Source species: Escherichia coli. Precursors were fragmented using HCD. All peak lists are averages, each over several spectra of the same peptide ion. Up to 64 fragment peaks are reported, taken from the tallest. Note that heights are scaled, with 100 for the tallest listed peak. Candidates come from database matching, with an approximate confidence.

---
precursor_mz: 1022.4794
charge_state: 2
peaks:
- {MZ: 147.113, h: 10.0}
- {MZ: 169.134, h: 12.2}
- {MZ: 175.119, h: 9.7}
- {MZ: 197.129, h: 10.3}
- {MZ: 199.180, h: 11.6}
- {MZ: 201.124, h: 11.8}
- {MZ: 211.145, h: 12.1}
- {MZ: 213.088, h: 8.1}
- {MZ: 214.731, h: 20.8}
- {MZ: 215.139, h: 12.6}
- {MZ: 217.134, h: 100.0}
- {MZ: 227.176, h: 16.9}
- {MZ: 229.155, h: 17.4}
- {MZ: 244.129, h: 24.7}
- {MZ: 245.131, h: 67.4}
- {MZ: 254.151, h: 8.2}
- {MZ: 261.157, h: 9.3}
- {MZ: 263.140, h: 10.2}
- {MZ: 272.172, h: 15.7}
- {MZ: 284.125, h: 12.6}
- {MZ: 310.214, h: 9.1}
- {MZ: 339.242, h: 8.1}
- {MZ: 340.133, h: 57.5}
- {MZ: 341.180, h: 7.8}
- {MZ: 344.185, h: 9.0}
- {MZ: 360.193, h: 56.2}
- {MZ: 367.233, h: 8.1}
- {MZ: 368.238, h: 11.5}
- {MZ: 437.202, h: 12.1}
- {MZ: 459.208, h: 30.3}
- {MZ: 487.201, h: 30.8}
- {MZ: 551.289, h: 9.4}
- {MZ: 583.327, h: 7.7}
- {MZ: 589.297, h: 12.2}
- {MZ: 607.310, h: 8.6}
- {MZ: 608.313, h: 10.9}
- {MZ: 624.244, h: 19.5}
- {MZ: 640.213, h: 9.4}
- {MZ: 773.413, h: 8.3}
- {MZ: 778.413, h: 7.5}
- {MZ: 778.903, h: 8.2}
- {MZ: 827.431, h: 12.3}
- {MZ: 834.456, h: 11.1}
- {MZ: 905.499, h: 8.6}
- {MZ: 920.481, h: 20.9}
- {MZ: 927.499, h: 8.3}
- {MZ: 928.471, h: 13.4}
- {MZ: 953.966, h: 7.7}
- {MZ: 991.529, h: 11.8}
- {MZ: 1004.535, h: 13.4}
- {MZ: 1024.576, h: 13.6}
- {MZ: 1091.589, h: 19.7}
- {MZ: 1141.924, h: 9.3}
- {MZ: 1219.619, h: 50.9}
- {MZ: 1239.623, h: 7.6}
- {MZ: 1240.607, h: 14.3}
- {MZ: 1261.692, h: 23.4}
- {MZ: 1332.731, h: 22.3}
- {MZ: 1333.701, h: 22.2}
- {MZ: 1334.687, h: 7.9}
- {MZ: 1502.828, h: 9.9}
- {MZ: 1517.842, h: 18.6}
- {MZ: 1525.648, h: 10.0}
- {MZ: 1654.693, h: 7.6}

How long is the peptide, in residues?
Number of residues: 18.

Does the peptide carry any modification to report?
Yes, specifically dioxidation on E4 and carbamidomethylation on C5.

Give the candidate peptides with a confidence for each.
LLYE[Dioxidation]C[Carbamidomethyl]NPMAFLAEQAGGK [0.99]

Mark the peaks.
1219.62 is y12, 244.13 is y3-NH3, 1333.70 is y13, 920.48 is y9, 227.18 is b2, 589.30 is y6, 991.53 is y10, 199.18 is a2, 147.11 is y1, 551.29 is b4, 261.16 is y3, 773.41 is y8, 1334.69 is y13 isotope, 1654.69 is y15

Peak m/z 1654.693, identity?
The identity of the m/z 1654.693 peak is y15: the last 15 residues (ECNPMAFLAEQAGGK), charge 1+.